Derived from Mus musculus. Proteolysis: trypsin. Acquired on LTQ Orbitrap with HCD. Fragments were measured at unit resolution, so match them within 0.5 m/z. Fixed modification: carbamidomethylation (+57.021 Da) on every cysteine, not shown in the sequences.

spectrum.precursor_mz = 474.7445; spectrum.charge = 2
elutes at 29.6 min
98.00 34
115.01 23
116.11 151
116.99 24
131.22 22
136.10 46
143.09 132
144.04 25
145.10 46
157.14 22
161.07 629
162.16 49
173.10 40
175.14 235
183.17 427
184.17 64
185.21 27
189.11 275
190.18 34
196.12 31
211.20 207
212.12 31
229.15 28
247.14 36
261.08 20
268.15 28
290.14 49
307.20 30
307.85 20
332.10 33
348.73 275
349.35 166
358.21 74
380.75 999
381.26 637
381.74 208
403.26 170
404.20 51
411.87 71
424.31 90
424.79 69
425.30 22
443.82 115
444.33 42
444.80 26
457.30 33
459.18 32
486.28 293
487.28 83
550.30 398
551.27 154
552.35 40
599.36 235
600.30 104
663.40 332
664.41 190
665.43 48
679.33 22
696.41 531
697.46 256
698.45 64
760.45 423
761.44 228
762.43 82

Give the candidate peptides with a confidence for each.
1. TSPLM[Oxidation]LDR | 99%

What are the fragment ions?
380.75 y6^2+
161.07 a2
760.45 y6
550.30 y4
663.40 y5
189.11 b2
175.14 y1
761.44 y6 iso1
664.41 y5 iso1
403.26 y3
551.27 y4 iso1
424.31 y7^2+
404.20 y3 iso1
290.14 y2
268.15 b3-H2O
157.14 y1-H2O

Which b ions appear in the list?
b2.